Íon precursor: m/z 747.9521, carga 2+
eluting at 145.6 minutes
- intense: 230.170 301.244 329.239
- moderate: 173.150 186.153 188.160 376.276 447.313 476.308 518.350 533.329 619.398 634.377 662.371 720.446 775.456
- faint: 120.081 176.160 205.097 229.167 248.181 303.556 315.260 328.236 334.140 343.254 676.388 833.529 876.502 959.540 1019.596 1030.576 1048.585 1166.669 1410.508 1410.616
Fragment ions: 376.276: y1, 447.313: y2, 518.350: y3, 619.398: y4, 720.446: y5, 833.529: y6, 1019.596: y8, 1166.669: y9, 329.239: b1, 476.308: b2, 533.329: b3, 662.371: b4, 775.456: b5, 876.502: b6, 1048.585: b8, 959.540: b7-H2O, 1030.576: b8-H2O, 301.244: a1, 634.377: a4, 205.097: internal FG, 334.140: internal FGE, 120.081: Imm-F, 230.170: whole tag
Likeliest peptide: [+229.1629]-VFGEITTAAK[+229.1629] - 99%
Modifications: a TMT 6/10/11-plex tag on the N-terminus and a TMT 6/10/11-plex tag on K10; Formula: C63[13C]8H117N13[15N]2O19; Monoisotopic mass: 1493.8859 Da; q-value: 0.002; Neutral mass: 1493.890 Da; Residues whose order the peaks leave open: none

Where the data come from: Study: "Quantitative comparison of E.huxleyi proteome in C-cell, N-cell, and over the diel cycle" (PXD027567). Taxon: Emiliania huxleyi. Cleaved with trypsin. Acquisition: HCD on Q Exactive HF.